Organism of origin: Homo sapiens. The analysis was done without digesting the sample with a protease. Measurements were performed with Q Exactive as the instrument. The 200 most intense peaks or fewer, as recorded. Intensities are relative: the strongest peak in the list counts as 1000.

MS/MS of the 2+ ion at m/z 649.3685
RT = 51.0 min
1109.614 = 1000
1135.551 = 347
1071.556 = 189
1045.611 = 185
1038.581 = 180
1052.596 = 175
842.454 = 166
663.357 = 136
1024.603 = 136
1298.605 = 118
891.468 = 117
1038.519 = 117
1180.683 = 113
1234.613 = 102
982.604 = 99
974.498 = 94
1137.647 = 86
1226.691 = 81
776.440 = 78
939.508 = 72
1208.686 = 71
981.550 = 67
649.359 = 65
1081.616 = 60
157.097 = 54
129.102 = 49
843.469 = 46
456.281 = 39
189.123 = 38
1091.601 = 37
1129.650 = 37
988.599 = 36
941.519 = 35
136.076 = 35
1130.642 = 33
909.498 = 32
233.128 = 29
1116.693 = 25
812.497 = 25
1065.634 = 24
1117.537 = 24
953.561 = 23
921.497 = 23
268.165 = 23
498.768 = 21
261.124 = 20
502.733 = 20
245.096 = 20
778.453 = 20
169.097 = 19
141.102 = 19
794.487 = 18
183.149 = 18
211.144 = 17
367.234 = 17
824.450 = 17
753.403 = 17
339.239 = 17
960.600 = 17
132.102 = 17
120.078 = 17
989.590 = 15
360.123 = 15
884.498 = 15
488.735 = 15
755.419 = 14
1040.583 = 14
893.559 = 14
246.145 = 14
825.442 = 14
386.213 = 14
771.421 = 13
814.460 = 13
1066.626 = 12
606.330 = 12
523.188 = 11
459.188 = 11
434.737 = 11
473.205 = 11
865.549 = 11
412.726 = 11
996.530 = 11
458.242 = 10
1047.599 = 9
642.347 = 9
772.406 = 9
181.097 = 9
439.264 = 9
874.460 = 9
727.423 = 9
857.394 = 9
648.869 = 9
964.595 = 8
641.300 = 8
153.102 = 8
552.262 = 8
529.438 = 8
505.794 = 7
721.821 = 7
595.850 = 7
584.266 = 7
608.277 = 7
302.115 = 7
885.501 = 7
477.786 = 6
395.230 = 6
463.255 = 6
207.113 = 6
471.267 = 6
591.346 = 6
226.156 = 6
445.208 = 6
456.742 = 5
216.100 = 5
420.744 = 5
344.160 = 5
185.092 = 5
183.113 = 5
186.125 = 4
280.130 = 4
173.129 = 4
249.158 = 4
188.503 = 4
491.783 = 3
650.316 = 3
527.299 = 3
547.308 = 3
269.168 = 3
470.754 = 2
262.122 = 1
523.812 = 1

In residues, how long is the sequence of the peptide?
Peptide length = 13 residues.

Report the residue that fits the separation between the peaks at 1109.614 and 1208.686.
The difference is 99.072, which corresponds to valine (V), residue mass 99.068.

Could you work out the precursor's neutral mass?
M = (m/z − 1.00728) × 2 = 1296.722 Da.

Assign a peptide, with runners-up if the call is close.
APM(+15.99)GIRLSPLGVA
Match probability: 99%

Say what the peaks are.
{"1109.61": "b11", "1045.61": "b11-CH4SO", "1052.60": "b10", "842.45": "b8", "1024.60": "a10", "1180.68": "a12", "982.60": "y10", "1226.69": "y12", "939.51": "b9", "1208.69": "b12", "1081.62": "a11", "456.28": "y5", "189.12": "y2", "1091.60": "b11-H2O", "988.60": "b10-CH4SO", "812.50": "y8", "1065.63": "y11-CH4SO", "921.50": "b9-H2O", "268.17": "internal PLG", "778.45": "b8-CH4SO", "169.10": "b2", "141.10": "a2", "794.49": "y8-H2O", "367.23": "internal PLGV", "824.45": "b8-H2O", "755.42": "b7", "246.15": "y3", "814.46": "a8", "412.73": "b8-H2O++", "727.42": "a7", "964.60": "y10-H2O", "302.12": "internal PM(+15.99)G", "269.17": "internal PLG iso1"}
Another precursor seems to contribute: YPM(+15.99)DLGGRNFL (2+, m/z 649.81): y1 132.10, b2 261.12, b4 523.19, y6 663.36, y7 776.44, y8 891.47, y10 1135.55